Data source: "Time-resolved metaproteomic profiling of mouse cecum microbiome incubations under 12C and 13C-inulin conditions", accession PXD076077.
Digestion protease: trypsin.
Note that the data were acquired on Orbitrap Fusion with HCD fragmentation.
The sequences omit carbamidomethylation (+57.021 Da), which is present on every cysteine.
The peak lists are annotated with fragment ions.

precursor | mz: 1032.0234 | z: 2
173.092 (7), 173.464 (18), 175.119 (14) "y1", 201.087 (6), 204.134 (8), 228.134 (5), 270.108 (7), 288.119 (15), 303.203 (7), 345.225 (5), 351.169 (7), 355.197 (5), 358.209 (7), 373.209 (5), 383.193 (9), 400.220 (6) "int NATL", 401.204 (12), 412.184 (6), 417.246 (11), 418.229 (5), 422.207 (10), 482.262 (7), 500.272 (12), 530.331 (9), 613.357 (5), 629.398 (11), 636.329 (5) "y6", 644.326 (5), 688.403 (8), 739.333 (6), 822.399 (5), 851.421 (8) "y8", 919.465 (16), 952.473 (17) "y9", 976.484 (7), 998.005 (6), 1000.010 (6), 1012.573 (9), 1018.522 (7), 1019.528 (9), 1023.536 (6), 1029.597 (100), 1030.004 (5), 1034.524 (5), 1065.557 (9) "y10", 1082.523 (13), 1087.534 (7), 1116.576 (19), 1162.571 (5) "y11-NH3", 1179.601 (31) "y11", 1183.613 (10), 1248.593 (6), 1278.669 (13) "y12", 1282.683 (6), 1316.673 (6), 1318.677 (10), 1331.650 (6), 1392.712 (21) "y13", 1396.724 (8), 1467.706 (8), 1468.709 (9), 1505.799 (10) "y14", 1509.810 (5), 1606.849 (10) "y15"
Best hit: VGDNATLNVNLTNTSTTATR - high
PTMs: none
Formula: C83H143N27O34
Monoisotopic mass: 2062.0291 Da
Precursor error: +1.5 ppm
Explained intensity: 22%
Neutral mass: 2062.032 Da